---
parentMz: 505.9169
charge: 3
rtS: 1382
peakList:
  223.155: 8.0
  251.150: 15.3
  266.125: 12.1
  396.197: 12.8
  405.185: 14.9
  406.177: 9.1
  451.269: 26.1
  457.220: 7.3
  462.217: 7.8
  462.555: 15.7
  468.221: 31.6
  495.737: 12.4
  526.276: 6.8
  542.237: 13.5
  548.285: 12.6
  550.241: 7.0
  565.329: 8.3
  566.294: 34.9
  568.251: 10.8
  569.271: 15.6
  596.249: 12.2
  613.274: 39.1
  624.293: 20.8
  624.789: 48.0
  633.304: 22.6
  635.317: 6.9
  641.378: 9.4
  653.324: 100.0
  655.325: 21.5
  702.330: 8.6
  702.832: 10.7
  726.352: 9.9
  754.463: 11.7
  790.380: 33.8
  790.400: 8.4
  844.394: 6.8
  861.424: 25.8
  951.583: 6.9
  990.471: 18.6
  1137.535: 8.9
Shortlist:
1) LHQFEAHSDYIR	tentative, 50%
2) IHQFEAHSDYIR	tentative, 50%
The I/L forms fit the peaks equally well.
Precursor neutral mass: 1514.729 Da
Labelled peaks (best match):
223.155 → a2
251.150 → b2
266.125 → internal-HQ
451.269 → y3
468.221 → y11+++
495.737 → y8++
526.276 → b4
542.237 → internal-HQFE
548.285 → y4-H2O
566.294 → y4
569.271 → y9++
624.293 → y10-H2O++
624.789 → y10-NH3++
633.304 → y10++
635.317 → y5-H2O
653.324 → y5
655.325 → b5
726.352 → b6
790.380 → y6
844.394 → y7-NH3
861.424 → y7
990.471 → y8
1137.535 → y9

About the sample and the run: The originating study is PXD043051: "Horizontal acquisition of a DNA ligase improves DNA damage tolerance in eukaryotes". Source organism: Adineta vaga. Peptides were generated by digestion with trypsin. Mass spectrometer used: timsTOF Pro.